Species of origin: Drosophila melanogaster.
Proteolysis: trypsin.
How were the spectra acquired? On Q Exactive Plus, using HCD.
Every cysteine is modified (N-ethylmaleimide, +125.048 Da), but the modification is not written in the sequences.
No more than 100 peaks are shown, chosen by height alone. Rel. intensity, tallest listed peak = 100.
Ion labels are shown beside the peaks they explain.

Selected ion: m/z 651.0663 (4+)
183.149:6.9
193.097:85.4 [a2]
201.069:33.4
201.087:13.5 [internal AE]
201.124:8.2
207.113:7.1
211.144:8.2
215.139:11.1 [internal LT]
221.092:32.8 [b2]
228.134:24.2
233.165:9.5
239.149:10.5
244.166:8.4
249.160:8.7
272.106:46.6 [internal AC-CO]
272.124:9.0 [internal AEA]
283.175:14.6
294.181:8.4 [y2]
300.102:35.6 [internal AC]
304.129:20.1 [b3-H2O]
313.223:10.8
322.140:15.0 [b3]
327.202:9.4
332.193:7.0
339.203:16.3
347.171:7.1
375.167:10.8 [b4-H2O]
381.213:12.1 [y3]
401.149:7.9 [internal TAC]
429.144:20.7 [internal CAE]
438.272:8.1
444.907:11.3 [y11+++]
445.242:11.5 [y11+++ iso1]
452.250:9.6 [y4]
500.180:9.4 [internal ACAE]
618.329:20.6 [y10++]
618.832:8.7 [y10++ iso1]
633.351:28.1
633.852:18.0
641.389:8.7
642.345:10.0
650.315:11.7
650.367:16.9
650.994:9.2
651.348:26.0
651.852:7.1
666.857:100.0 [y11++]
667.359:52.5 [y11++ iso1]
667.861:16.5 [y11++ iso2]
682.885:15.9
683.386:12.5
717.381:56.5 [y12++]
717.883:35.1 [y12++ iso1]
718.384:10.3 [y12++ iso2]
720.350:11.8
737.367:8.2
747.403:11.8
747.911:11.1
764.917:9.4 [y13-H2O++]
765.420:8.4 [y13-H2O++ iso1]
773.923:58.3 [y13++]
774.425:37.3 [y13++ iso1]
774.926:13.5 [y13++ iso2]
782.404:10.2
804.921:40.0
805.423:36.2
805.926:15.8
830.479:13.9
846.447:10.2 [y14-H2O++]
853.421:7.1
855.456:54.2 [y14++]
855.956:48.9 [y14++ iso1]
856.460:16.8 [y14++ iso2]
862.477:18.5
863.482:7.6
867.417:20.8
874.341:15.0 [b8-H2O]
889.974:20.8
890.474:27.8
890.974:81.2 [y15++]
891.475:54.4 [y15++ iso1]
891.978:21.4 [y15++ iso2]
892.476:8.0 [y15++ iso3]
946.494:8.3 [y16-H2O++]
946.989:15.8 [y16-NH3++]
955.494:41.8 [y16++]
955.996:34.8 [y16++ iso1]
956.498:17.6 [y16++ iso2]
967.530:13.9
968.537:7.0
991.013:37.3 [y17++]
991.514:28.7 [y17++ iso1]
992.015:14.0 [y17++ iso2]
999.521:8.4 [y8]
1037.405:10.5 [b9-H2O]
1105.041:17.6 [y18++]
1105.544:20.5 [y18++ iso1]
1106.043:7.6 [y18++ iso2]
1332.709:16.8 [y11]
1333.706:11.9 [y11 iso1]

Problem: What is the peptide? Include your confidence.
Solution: GYTACAEAYLTPHVDRYLASFK
Confidence: 0.99

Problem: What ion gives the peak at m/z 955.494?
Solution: What appears at m/z 955.494 is y16++, namely the last 16 residues (EAYLTPHVDRYLASFK), charge 2+.